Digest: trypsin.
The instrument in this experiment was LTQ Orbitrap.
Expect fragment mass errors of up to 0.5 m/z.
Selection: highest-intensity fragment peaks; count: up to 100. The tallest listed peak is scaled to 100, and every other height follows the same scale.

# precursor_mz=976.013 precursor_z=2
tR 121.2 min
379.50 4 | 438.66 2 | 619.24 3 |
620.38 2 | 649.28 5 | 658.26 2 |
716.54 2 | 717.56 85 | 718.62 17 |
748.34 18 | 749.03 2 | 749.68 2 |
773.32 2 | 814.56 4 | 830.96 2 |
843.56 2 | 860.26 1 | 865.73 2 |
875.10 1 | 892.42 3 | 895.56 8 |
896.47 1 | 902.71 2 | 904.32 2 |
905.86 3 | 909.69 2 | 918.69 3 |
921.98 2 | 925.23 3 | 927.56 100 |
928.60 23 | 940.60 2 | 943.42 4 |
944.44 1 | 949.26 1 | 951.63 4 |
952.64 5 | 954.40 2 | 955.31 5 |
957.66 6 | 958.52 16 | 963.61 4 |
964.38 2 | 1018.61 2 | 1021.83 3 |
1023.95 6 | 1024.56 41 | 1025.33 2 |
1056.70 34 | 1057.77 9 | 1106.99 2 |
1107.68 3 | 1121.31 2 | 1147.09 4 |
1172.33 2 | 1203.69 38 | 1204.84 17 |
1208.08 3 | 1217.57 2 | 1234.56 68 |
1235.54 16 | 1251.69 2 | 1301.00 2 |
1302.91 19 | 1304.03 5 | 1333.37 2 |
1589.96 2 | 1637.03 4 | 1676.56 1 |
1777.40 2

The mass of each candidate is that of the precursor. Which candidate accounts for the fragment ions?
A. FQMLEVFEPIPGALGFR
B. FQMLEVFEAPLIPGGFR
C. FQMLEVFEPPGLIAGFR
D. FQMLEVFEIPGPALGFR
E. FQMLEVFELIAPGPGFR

Best fit: A
b and y ions matched: 18 for A, 13 for B, 15 for C, 16 for D and 14 for E.

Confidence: 99%
Fragment assignments:
ion	m/z
y9	927.56
y7	717.56
b10	1234.56
b8	1024.56
y11	1203.69
y10	1056.70
y9 iso1	928.60
y12	1302.91
b6	748.34
y7 iso1	718.62
y11 iso1	1204.84
b10 iso1	1235.54
y10 iso1	1057.77
b7	895.56
y12 iso1	1304.03
b5	649.28
y13^2	716.54
b10-17	1217.57
b7 iso1	896.47